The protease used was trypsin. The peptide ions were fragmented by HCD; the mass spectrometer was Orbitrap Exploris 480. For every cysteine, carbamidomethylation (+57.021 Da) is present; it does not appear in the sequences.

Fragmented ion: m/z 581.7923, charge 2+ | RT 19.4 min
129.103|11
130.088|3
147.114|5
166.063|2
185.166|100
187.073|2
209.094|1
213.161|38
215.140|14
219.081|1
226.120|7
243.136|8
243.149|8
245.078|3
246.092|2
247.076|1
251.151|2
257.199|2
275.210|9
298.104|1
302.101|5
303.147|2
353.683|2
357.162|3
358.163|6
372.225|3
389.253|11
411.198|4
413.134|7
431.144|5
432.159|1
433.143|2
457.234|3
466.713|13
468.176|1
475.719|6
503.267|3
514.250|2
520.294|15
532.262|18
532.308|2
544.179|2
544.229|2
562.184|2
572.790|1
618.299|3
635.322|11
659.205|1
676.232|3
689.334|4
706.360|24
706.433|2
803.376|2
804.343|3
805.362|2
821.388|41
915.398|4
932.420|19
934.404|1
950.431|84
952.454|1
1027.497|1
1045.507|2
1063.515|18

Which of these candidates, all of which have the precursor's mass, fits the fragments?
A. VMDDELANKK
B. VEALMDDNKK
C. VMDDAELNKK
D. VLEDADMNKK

Candidate D: VLEDADMNKK.

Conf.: confident
Fragment annotation: 147.114 -> y_1 | 275.210 -> y_2 | 389.253 -> y_3 | 520.294 -> y_4 | 635.322 -> y_5 | 706.360 -> y_6 | 353.683 -> y_6++ | 821.388 -> y_7 | 411.198 -> y_7++ | 950.431 -> y_8 | 475.719 -> y_8++ | 1063.515 -> y_9 | 532.262 -> y_9++ | 213.161 -> b_2 | 457.234 -> b_4 | 129.103 -> y_1-H2O | 130.088 -> y_1-NH3 | 257.199 -> y_2-H2O | 372.225 -> y_3-NH3 | 503.267 -> y_4-NH3 | 618.299 -> y_5-NH3 | 689.334 -> y_6-NH3 | 803.376 -> y_7-H2O | 932.420 -> y_8-H2O | 466.713 -> y_8-H2O++ | 1045.507 -> y_9-H2O | 185.166 -> a_2 | 572.790 -> p-H2O++ | 187.073 -> DA internal | 215.140 -> LE-CO internal | 219.081 -> DM-CO internal | 243.136 -> LE internal | 243.149 -> NK internal | 245.078 -> ED internal | 246.092 -> MN internal | 247.076 -> DM internal | 302.101 -> DAD internal | 358.163 -> LED internal | 431.144 -> EDAD internal | 432.159 -> ADMN internal | 433.143 -> DADM internal